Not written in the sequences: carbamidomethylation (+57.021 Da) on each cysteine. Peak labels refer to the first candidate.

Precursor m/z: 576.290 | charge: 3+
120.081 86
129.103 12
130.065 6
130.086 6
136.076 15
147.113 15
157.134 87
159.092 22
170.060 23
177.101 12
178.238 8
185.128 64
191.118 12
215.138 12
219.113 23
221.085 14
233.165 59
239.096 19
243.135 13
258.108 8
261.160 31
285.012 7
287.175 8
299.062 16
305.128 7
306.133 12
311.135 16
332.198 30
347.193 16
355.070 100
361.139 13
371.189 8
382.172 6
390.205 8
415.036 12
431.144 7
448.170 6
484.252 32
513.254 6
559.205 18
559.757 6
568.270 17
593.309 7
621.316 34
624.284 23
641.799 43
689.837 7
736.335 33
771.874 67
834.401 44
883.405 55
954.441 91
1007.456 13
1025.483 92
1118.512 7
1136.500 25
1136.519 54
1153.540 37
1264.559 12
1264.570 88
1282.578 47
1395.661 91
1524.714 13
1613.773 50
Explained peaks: {"147.113": "y1 +K", "347.193": "y3 +AE", "484.252": "y4 +H", "621.316": "y5 +H", "736.335": "y6 +D", "883.405": "y7 +F", "954.441": "y8 +A", "1025.483": "y9 +A", "1153.540": "y10 +Q", "1282.578": "y11 +E", "641.799": "y11++", "1395.661": "y12 +L", "771.874": "y13++ +F", "1613.773": "y14 +A", "185.128": "b2 +LA", "332.198": "b3 +F", "129.103": "y1-H2O", "130.086": "y1-NH3", "1136.519": "y10-NH3", "568.270": "y10-H2O++", "1264.570": "y11-H2O", "1524.714": "y13-H2O", "157.134": "a2", "191.118": "internal AF-CO", "215.138": "internal LE-CO", "219.113": "internal AF", "233.165": "internal FL-CO", "243.135": "internal LE", "258.108": "internal EQ", "261.160": "internal FL", "390.205": "internal FLE", "120.081": "immonium F"}
What it could be:
- LAFLEQAAFDHHAEK	very strong
Mods: none
Elemental formula: C79H115N21O23
Matched intensity: 72%
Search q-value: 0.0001
From protein: Rho guanine nucleotide exchange factor 28 (LOC113495890, A0A7E5VQY6)

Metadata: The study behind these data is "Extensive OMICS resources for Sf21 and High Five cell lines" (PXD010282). The study's record names Spodoptera frugiperda and Trichoplusia ni. Digested with trypsin. The peak lists were processed by MaxQuant, which moves fragments of known charge to their 1+ m/z.